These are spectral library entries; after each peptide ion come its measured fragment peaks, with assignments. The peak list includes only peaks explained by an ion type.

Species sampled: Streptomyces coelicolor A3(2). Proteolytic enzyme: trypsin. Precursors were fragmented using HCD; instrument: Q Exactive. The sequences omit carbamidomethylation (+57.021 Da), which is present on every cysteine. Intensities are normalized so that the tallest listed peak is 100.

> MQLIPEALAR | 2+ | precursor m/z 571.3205
101.071 = 5 [immonium Q]; 102.055 = 2 [immonium E]; 104.052 = 58 [immonium M];
157.132 = 3 [int AL-CO]; 158.091 = 4 [y1-NH3]; 175.118 = 19 [y1];
185.127 = 3 [int AL]; 199.106 = 8 [int PE-CO]; 201.085 = 2 [int EA];
214.153 = 4 [int QL-CO]; 227.101 = 18 [int PE]; 229.129 = 5 [y2-NH3];
232.110 = 3 [a2]; 242.148 = 4 [int QL]; 243.078 = 19 [b2-NH3];
246.154 = 3 [y2]; 260.104 = 94 [b2]; 298.137 = 26 [int PEA];
328.688 = 3 [y6(2+)]; 342.210 = 3 [y3-NH3]; 355.231 = 3 [int QLI];
356.160 = 5 [b3-NH3]; 373.187 = 33 [b3]; 411.220 = 7 [int IPEA];
430.274 = 20 [y4]; 482.258 = 4 [int PEALA]; 559.316 = 3 [y5];
638.357 = 3 [y6-H2O]; 639.343 = 8 [y6-NH3]; 656.367 = 100 [y6];
769.450 = 21 [y7]; 882.533 = 34 [y8]; 993.566 = 3 [y9-NH3];
1010.590 = 2 [y9]
Confidence: 99%